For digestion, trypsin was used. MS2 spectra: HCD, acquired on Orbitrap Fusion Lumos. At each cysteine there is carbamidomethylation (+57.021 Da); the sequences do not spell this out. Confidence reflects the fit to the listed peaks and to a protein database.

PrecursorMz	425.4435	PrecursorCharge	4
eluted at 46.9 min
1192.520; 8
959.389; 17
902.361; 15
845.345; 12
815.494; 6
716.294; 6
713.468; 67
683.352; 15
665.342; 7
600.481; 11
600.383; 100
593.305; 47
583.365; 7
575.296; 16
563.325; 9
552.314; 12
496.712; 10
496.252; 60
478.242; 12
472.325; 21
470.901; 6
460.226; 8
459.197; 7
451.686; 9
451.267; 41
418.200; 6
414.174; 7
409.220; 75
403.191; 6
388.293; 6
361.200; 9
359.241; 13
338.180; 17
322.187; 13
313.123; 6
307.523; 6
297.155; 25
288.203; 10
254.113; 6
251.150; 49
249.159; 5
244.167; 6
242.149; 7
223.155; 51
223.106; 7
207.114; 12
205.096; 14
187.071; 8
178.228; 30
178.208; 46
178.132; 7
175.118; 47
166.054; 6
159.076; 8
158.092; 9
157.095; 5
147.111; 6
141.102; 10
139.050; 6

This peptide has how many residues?
It contains 13 residues.

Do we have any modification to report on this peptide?
Yes, it bears a diglycine remnant of ubiquitin on K6.

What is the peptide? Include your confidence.
FGEYHK(gg)DDPSSFR
Estimated probability: 0.99

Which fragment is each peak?
158.092 y1-NH3
175.118 y1
205.096 b2
297.155 y5^2
322.187 y2
409.220 y3
478.242 y4-H2O
496.252 y4
575.296 y5-H2O
593.305 y5

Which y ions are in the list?
y1, y2, y3, y4 and y5.